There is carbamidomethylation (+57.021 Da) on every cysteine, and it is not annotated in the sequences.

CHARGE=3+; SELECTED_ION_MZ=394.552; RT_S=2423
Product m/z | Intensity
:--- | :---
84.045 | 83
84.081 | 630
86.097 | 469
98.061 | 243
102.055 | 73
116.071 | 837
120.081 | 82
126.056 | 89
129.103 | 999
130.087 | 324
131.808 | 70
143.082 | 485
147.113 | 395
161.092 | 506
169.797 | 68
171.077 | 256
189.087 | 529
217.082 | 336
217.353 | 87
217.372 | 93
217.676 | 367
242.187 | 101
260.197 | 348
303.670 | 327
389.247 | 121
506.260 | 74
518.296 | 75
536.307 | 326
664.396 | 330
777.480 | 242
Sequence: STSELKFELK - near certain
Modified residues: none
Molecular formula: C53H88N12O18
Bond coverage: 6 of 9
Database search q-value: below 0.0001
Precursor neutral mass: 1180.634 Da
Ion assignments:
- y1-H2O, 129.103
- immonium K-NH3, 84.081
- b2, 189.087
- a2, 161.092
- immonium L/I, 86.097
- y1, 147.113
- y2, 260.197
- int SE, 217.082
- y5, 664.396
- y4, 536.307
- y1-NH3, 130.087
- b2-H2O, 171.077
- y6, 777.480
- y2-H2O, 242.187
- immonium E-H2O, 84.045
- immonium F, 120.081
- y4-H2O, 518.296
- immonium E, 102.055

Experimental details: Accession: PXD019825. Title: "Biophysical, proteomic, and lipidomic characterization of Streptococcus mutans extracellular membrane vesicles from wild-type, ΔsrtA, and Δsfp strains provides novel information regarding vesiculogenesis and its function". Biological source: Streptococcus mutans serotype C. Protease used: trypsin. Spectra from Q Exactive HF.